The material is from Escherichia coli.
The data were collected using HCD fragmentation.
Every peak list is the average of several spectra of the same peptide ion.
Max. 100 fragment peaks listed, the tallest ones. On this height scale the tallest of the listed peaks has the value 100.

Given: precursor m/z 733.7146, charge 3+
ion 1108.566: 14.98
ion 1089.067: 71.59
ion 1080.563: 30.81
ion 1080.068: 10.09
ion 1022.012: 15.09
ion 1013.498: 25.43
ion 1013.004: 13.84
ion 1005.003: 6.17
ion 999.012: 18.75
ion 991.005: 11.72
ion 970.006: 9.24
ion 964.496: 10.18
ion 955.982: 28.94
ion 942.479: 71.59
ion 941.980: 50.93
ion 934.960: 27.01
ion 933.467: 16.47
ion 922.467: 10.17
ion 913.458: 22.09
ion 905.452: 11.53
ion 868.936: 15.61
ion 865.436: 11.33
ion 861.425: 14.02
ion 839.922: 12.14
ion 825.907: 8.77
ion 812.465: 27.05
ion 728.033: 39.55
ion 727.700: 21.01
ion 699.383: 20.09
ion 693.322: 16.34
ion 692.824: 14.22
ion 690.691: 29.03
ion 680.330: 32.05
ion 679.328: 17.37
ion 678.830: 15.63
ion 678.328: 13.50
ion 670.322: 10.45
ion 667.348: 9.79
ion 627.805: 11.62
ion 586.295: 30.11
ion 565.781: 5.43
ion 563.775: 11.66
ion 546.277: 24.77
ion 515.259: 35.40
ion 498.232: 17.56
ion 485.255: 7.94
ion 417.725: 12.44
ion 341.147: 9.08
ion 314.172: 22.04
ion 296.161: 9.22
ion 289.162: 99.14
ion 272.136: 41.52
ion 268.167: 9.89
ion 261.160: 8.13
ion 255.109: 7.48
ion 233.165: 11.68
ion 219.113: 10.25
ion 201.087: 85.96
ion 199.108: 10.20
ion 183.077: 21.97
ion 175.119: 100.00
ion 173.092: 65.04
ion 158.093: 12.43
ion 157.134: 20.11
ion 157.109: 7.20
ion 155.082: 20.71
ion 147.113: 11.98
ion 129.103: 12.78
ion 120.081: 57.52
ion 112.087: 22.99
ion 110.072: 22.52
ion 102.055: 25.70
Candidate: EAIFALAQIE[Carboxy]QELIAPENR, weak or EAIFALAQIEQE[Carboxy]LIAPENR, weak
The site of the modification is ambiguous.
Taxon: Escherichia coli
Fragment ions (first sequence):
* 175.12 = y1
* 289.16 = y2
* 515.26 = y4
* 586.30 = y5
* 699.38 = y6
* 812.47 = y7
* 201.09 = b2
* 314.17 = b3
* 157.11 = y1-H2O
* 158.09 = y1-NH3
* 272.14 = y2-NH3
* 498.23 = y4-NH3
* 183.08 = b2-H2O
* 296.16 = b3-H2O
* 102.06 = a1
* 173.09 = a2
* 219.11 = int(FA)
* 233.17 = int(IF-CO)
* 261.16 = int(IF)
* 341.15 = int(PEN)
* 112.09 = Imm-R-NH3
* 120.08 = Imm-F